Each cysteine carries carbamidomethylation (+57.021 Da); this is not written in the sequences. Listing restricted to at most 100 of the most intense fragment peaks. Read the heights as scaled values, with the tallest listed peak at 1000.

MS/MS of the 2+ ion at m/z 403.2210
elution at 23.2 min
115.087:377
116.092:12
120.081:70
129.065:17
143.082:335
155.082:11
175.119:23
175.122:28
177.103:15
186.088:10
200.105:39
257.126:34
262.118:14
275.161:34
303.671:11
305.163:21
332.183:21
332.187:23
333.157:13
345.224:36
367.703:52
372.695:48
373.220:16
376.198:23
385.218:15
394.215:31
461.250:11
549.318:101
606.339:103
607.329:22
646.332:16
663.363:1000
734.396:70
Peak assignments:
175.119  y1 +R
345.224  y3 +GI
549.318  y5 +FG
275.161  y5(2+)
606.339  y6 +G
303.671  y6(2+)
663.363  y7 +G
332.183  y7(2+)
734.396  y8 +A
367.703  y8(2+)
143.082  b2 +AA
200.105  b3 +G
257.126  b4 +G
385.218  y4-NH3
646.332  y7-NH3
115.087  a2
394.215  precursor-H2O(2+)
129.065  int(AG)
186.088  int(AGG)
262.118  int(GGF)
333.157  int(AGGF)
120.081  immonium F
116.092  a2 iso1
Top candidate: AAGGFGGIR
Confidence in the match: 0.99
Modifications: none
Elemental formula: C35H56N12O10
Theoretical neutral mass: 804.4242 Da
Precursor error: +4.0 ppm
Cleavages seen: 6 of 8
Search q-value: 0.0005
Order not fixed by the main ion series: F5-G6, G7-I8

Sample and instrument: Organism: Vitis vinifera. Sample details: material: leaf apoplastic fluid; extract: apoplastic proteins, methanol/ammonium acetate precipitated, in-gel trypsin digest. Digestion of the proteins employed trypsin. Note that the instrument was TripleTOF 6600.